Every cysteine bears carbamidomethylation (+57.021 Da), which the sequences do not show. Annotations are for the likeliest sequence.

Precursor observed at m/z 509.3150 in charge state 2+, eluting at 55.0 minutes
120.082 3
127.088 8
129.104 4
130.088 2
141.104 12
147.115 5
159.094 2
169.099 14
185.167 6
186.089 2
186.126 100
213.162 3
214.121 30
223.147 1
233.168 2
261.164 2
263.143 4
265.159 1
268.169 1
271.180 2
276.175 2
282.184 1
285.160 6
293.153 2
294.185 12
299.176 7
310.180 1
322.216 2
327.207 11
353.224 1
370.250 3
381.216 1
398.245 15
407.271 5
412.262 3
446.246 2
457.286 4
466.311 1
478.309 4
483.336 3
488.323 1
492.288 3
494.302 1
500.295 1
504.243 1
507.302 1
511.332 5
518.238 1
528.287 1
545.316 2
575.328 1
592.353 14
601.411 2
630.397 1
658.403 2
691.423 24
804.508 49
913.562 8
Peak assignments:
147.115 → y1 +K
294.185 → y2 +F
407.271 → y3 +L
478.309 → y4 +A
592.353 → y5 +N
691.423 → y6 +V
804.508 → y7 +L
214.121 → b2 +NV
327.207 → b3 +L
129.104 → y1-H2O
130.088 → y1-NH3
276.175 → y2-H2O
575.328 → y5-NH3
310.180 → b3-NH3
186.126 → a2
185.167 → int(VL-CO)
186.089 → int(NA)
213.162 → int(VL)
233.168 → int(LF-CO)
261.164 → int(LF)
285.160 → int(VNA)
299.176 → int(NAL)
398.245 → int(LVNA)
446.246 → int(NALF)
120.082 → immonium F
Likeliest peptide: NVLVNALFK, high
Error: +13.3 ppm | Explained intensity: 76% | Source protein: Uncharacterized protein (CKN69_04180, A0A7Z8G6F3) | Location: 414-422 | Protein's organism: Carnobacterium divergens | Neutral mass: 1016.615 Da | Residues the ladder does not order: N1-V2

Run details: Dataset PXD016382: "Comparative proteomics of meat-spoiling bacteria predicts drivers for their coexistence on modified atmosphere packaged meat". Experimental condition: material: bacterial cells; medium: meat simulation medium; time: exponential growth phase. Protein cleavage by trypsin. MS2 spectra: HCD, acquired on Q Exactive HF-X.